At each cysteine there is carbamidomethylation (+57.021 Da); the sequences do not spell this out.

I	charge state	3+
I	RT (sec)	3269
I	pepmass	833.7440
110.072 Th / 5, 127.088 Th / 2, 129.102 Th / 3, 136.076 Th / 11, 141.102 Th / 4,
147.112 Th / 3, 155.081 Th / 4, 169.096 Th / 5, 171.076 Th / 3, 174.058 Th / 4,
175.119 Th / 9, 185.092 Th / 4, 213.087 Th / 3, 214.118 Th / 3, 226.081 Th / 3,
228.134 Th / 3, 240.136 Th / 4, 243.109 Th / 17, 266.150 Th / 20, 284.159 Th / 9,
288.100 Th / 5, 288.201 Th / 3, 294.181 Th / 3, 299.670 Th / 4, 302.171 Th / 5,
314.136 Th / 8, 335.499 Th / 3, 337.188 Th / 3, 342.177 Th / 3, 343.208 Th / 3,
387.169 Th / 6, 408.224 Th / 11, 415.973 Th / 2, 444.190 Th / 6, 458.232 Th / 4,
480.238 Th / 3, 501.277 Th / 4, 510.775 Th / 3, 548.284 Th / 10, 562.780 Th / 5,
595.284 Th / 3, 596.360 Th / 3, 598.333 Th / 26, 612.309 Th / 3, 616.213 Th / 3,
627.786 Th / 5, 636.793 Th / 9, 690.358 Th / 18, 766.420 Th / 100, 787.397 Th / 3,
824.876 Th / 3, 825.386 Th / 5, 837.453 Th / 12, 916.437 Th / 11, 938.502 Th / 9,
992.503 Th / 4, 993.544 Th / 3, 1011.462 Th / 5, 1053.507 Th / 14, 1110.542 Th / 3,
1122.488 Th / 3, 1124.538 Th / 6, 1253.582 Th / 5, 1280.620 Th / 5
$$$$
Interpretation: AAPPAPNAPAAGEDTTETAPAPGTPAR
Match confidence: good, 90%
Mods: none
Theoretical neutral mass: 2498.2037 Da
Matched intensity: 54%
Protein's organism: Homo sapiens
Stretches of unproven order: A1-P3, P6-A8, A10-E17, P20-A21, G23-T24, P25-A26
Ions assigned: [(766.420, "y8"), (598.333, "y6"), (266.150, "internal-APP"), (690.358, "b8"), (837.453, "y9"), (408.224, "b5"), (548.284, "internal-PPAPNA"), (175.119, "y1"), (938.502, "y10"), (169.096, "internal-AP"), (299.670, "y6(2+)"), (155.081, "internal-PG"), (240.136, "b3"), (501.277, "y5"), (141.102, "internal-AP-CO"), (343.208, "y3"), (337.188, "b4"), (787.397, "b9"), (214.118, "y4-NH3(2+)"), (127.088, "internal-PG-CO")]

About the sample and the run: Organism of origin: Homo sapiens. Sample details: material: tumor tissue; clinical group: adamantinomatous craniopharyngioma. Proteolysis: trypsin. Spectra were recorded on Q Exactive Plus using HCD fragmentation.